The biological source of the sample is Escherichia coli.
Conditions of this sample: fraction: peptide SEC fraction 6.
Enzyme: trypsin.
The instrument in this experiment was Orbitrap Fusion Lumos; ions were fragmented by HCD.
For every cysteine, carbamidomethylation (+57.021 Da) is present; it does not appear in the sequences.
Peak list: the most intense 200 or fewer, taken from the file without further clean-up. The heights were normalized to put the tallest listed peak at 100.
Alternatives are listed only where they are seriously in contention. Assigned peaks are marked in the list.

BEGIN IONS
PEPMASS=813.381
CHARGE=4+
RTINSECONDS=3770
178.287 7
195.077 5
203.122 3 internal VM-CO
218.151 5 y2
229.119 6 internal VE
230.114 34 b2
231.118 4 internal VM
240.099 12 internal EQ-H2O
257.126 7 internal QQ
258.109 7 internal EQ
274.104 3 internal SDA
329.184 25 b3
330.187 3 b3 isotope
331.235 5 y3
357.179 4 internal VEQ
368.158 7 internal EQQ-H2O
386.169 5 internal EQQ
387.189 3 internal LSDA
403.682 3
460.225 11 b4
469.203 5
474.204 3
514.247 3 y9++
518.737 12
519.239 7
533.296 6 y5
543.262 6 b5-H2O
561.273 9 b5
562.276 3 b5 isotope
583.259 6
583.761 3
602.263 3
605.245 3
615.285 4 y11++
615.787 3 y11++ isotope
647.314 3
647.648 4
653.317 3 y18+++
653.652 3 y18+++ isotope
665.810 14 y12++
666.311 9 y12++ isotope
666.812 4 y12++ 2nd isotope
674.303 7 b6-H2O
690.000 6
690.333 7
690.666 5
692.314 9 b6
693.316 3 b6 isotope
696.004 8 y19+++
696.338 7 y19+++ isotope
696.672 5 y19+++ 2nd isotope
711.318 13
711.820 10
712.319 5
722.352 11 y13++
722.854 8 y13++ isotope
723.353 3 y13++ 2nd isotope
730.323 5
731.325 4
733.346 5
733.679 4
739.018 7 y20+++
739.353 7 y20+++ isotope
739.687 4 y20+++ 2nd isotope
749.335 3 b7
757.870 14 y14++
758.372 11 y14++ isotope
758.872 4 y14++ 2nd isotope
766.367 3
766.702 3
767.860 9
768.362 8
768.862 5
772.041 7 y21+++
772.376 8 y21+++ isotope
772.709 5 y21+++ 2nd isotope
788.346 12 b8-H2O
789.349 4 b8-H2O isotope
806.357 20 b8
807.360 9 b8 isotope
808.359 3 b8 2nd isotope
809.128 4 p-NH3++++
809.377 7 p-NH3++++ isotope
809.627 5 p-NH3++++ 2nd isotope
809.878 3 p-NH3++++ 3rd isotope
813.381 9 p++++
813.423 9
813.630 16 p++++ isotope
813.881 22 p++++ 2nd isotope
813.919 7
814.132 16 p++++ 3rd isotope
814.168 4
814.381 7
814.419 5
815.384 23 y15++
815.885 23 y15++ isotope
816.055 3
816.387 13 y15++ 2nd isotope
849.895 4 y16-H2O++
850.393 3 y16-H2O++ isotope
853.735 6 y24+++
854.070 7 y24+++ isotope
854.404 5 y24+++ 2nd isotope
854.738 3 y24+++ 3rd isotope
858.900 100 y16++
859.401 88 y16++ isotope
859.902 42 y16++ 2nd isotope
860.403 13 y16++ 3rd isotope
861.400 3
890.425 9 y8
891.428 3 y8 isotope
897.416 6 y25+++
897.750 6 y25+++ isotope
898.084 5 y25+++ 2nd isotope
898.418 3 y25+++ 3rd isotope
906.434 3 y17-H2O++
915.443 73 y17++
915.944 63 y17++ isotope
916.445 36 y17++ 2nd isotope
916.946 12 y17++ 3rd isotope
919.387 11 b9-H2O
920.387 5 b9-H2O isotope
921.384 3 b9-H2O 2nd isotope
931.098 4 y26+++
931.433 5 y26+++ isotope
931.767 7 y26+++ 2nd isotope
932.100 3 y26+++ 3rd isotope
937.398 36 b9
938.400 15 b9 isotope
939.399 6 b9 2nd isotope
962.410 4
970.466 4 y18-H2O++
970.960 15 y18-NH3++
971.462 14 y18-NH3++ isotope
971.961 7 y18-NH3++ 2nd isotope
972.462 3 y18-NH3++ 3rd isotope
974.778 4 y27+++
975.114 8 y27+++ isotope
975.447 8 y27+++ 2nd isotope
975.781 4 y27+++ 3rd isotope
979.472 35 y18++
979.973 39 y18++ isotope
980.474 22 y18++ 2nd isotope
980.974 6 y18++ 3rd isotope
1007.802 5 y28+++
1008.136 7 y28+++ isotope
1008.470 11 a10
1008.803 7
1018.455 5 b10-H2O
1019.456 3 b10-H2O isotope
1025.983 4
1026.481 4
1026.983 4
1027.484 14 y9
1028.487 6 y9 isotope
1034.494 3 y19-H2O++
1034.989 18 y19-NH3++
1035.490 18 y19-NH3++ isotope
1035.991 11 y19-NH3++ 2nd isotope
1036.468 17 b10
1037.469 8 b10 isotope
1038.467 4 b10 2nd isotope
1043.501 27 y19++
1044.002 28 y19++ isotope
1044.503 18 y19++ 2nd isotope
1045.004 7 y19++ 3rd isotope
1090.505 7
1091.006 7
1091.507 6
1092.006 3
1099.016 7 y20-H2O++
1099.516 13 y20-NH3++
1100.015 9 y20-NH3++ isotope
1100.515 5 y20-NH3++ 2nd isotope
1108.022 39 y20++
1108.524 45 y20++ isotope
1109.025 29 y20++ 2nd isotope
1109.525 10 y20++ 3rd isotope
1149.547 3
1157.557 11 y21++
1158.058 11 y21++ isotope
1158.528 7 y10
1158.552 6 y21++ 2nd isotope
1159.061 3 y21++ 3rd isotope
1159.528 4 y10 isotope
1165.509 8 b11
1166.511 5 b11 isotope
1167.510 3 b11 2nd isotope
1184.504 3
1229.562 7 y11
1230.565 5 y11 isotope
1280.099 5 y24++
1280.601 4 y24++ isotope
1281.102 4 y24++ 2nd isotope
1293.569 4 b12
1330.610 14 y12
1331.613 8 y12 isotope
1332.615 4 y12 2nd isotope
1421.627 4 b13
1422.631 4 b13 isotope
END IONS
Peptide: TQVMTMGGMVEQQLSDAITAMHNQDSDLAK
Assignment confidence: 99%
Theoretical neutral mass: 3249.4774 Da
Explained intensity: 88%
Backbone bonds with an ion: 24 of 29
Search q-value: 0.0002
Protein: Phosphate-specific transport system accessory protein PhoU (phoU, P0A9K7)
Position in protein: 23-52
Organism: Escherichia coli
Observed mass: 3249.495 Da